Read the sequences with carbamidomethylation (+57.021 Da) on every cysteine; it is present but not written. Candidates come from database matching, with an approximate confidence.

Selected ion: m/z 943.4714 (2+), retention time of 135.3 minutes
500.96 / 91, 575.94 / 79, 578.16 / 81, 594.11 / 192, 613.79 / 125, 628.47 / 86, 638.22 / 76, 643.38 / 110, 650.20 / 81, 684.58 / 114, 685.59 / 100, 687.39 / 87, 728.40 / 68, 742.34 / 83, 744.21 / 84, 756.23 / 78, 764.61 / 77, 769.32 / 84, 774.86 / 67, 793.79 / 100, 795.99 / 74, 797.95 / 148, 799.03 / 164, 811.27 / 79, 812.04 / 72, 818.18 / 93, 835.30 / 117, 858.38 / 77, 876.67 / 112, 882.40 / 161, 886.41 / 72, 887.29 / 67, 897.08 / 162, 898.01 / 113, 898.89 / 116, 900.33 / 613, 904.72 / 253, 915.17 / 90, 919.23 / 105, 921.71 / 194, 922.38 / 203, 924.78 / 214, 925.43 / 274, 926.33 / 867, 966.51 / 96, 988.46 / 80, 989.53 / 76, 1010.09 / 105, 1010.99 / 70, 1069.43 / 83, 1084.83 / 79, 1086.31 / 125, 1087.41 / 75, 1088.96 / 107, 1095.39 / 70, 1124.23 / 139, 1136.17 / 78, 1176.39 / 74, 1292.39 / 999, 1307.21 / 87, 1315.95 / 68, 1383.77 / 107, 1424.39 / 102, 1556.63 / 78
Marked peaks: y10 1124.23, y12 +PA 1292.39, y13^2+ +Y 728.40, y14 +T 1556.63, y15^2+ +I 835.30, b5 594.11, b13 1424.39, b5-H2O 575.94, b7-H2O 744.21
Call: TDITYPAGFMDVISIDK (very low)

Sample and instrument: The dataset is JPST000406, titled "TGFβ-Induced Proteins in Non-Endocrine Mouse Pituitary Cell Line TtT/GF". The sample was obtained from Mus musculus. Protein cleavage by trypsin. The spectra were recorded on LTQ Orbitrap. Expect fragment mass errors of up to 0.5 m/z.